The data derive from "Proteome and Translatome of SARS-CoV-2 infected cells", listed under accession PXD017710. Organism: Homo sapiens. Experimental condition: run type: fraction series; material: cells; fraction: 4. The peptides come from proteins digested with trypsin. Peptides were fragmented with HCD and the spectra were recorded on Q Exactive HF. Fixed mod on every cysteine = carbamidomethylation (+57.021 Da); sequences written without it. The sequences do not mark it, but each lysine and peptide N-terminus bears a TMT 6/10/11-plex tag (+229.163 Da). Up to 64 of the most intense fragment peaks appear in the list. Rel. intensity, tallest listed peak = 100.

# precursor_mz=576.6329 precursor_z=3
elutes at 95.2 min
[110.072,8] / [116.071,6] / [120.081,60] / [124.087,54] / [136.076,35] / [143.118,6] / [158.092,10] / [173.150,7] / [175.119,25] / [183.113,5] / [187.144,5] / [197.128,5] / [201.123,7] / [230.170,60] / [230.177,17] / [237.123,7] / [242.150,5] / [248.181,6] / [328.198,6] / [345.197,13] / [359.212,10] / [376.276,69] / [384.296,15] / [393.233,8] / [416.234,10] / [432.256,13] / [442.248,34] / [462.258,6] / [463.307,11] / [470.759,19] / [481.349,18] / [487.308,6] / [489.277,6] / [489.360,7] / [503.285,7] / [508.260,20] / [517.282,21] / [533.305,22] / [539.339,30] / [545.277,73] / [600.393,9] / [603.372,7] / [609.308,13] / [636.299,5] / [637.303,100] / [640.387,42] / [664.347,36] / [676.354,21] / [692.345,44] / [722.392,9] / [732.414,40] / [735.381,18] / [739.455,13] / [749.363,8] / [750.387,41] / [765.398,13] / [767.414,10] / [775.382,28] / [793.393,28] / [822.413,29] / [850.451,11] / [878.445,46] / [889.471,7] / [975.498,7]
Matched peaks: 120.081 F immonium, 158.092 y1-NH3, 175.119 y1, 230.170 cleaved tag, 328.198 y3-NH3, 359.212 b1, 416.234 b2, 432.256 y4, 517.282 a3, 533.305 y5, 545.277 b3, 664.347 y6, 692.345 b4, 735.381 y7, 765.398 a5, 775.382 b5-H2O, 793.393 b5, 822.413 y8, 975.498 b7-H2O
Top hit: EGEFTLSAMTSGIR (secure)
Elemental formula: C71[13C]4H123N18[15N]O25S; Precursor error: +0.3 ppm; Share of listed intensity explained: 38%; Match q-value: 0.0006; Protein's organism: Homo sapiens; Neutral mass: 1726.877 Da; Residues the ladder does not order: S11-I13
Probably mixed in: DYELQLVTYK [z=3] - 376.276 y1, 508.260 b2, 539.339 y2, 637.303 b3, 640.387 y3, 739.455 y4, 750.387 b4, 878.445 b5